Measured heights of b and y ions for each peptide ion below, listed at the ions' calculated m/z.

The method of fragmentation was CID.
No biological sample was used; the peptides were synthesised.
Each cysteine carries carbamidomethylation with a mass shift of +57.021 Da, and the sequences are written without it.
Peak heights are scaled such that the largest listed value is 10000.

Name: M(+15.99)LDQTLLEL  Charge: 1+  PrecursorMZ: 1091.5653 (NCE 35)
960.47 = 10000 (b8)
831.45 = 5200 (y7)
718.34 = 2700 (b6)
605.26 = 800 (b5)
504.21 = 600 (b4)
716.42 = 600 (y6)
376.15 = 400 (b3)
588.36 = 400 (y5)
487.31 = 200 (y4)
944.53 = 100 (y8)

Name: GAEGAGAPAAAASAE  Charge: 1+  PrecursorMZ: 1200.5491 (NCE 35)
687.33 = 10000 (y8)
1053.50 = 7300 (b14)
982.46 = 4299 (b13)
895.43 = 4199 (b12)
824.39 = 3501 (b11)
753.35 = 2200 (b10)
943.45 = 2200 (y12)
815.39 = 1300 (y10)
682.32 = 1100 (b9)
1072.49 = 1000 (y13)
758.37 = 900 (y9)
886.43 = 500 (y11)
611.28 = 400 (b8)
514.23 = 300 (b7)

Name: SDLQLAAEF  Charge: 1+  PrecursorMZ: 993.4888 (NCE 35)
828.41 = 10000 (b8)
699.37 = 3899 (b7)
628.33 = 2000 (b6)
557.29 = 900 (b5)
550.29 = 500 (y5)
678.35 = 200 (y6)
791.43 = 200 (y7)
444.21 = 100 (b4)

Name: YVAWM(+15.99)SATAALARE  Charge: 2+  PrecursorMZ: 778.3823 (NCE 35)
889.47 = 10000 (y9)
1036.51 = 9067 (y10)
731.40 = 8022 (y7)
559.32 = 7676 (y5)
1293.63 = 7095 (y12)
630.36 = 6162 (y6)
647.32 = 5464 (y12(2+))
375.20 = 5234 (y3)
1222.59 = 4187 (y11)
611.80 = 3604 (y11(2+))
667.29 = 3140 (b5)
802.44 = 3022 (y8)
1181.57 = 2908 (b11)
334.18 = 2209 (b3)
825.36 = 1976 (b7)
997.44 = 1976 (b9)
263.14 = 1860 (b2)
520.26 = 1395 (b4)
754.32 = 1395 (b6)
926.41 = 1395 (b8)
704.86 = 814 (b13(2+))
696.85 = 698 (y13(2+))
518.76 = 581 (y10(2+))
1068.48 = 349 (b10)
304.16 = 233 (y2)
488.28 = 233 (y4)
445.24 = 116 (y9(2+))

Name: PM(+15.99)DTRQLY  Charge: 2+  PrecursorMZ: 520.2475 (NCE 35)
429.71 = 10000 (b7(2+))
795.40 = 4099 (y6)
373.17 = 3201 (b6(2+))
398.20 = 2700 (y6(2+))
942.43 = 2000 (y7)
680.37 = 1899 (y5)
858.41 = 1600 (b7)
182.08 = 1400 (y1)
360.12 = 1400 (b3)
245.10 = 1300 (b2)
745.33 = 900 (b6)
617.27 = 500 (b5)
295.17 = 400 (y2)
579.32 = 400 (y4)
309.14 = 300 (b5(2+))
471.72 = 200 (y7(2+))
340.69 = 100 (y5(2+))
423.22 = 100 (y3)
461.17 = 100 (b4)